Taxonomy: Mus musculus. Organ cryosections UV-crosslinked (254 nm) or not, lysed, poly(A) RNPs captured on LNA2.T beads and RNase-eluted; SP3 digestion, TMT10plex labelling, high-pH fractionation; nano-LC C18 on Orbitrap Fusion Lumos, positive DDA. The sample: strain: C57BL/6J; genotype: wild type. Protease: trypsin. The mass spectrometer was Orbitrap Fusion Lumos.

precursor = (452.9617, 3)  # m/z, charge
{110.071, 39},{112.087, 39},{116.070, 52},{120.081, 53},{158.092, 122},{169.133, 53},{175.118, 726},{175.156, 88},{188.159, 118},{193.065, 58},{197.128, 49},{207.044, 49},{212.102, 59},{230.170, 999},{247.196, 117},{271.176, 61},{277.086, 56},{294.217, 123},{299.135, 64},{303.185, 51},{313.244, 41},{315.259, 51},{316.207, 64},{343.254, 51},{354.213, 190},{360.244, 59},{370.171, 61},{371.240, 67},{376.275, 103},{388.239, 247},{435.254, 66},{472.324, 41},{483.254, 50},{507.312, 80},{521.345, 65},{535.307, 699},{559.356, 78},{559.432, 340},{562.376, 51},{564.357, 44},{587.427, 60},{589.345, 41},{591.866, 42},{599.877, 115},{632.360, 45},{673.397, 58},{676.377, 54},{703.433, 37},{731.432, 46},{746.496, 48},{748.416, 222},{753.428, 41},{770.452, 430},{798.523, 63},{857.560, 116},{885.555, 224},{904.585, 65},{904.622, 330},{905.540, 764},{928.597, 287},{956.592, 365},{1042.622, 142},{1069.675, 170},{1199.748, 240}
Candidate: [+229.1629]-K[+229.1629]PNSALLR
Match confidence: 99%
Competing matches: nothing close
Modified residues: a TMT 6/10/11-plex tag on the N-terminus and a TMT 6/10/11-plex tag on K1; Elemental formula: C55[13C]8H111N15[15N]2O15; Calculated mass: 1355.8655 Da; Error: -1.6 ppm; Matched intensity: 48%; Protein's organism: Mus musculus; Neutral mass: 1355.863 Da; Order not shown by the fragments: none
Peaks accounted for: y1 +R at 175.118, y4 +ALL at 472.324, y5 +S at 559.356, y6 +N at 673.397, y7 +P at 770.452, b1 +[+229.1629]-K[+229.1629] at 587.427, b1++ at 294.217, b3 +PN at 798.523, b4 +S at 885.555, b5 +A at 956.592, b6 +L at 1069.675, y1-NH3 at 158.092, y2-NH3 at 271.176, y7-NH3 at 753.428, a1 at 559.432, a4 at 857.560, a5 at 928.597, int PNS at 299.135, int PNSA at 370.171, int PNSAL at 483.254, immonium R-NH3 at 112.087, cleaved tag at 230.170